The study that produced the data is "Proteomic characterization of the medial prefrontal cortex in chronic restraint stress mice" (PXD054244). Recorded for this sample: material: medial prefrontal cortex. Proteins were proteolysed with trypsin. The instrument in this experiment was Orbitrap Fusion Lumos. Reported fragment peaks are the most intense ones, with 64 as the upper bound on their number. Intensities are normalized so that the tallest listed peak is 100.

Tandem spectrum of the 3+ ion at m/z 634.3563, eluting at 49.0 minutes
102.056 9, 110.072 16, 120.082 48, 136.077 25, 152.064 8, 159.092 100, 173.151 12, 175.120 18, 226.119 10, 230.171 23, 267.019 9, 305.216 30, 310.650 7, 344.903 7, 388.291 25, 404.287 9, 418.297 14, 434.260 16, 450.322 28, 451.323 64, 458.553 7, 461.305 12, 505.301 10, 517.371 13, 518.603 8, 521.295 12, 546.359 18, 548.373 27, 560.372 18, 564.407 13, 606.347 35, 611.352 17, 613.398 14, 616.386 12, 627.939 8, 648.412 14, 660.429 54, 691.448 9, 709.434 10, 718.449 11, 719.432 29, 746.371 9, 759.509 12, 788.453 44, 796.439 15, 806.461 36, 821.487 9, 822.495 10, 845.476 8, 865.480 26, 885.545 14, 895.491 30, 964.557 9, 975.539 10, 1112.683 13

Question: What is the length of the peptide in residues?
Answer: It has 11 residues.

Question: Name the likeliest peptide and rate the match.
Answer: [TMTpro]-EATLSWLANC[Carbamidomethyl]K[TMTpro]
How sure: 99%

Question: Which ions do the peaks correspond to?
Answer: 102.06 is immonium E | 159.09 is immonium W | 305.22 is intact tag | 434.26 is b(1) | 451.32 is y(1) | 505.30 is b(2) | 606.35 is b(3) | 611.35 is y(2) | 719.43 is b(4) | 788.45 is b(5)-H2O | 796.44 is y(4) | 806.46 is b(5)

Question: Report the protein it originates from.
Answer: Protein furry homolog (Fry, E9Q8I9), residues 2798 to 2808.

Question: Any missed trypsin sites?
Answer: Zero.

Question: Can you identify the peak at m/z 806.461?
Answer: The m/z 806.461 peak is b(5), meaning the first 5 residues (EATLS), charge 1+.

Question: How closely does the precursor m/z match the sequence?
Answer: Using the theoretical m/z of 634.3531, one obtains an error of +5.1 ppm.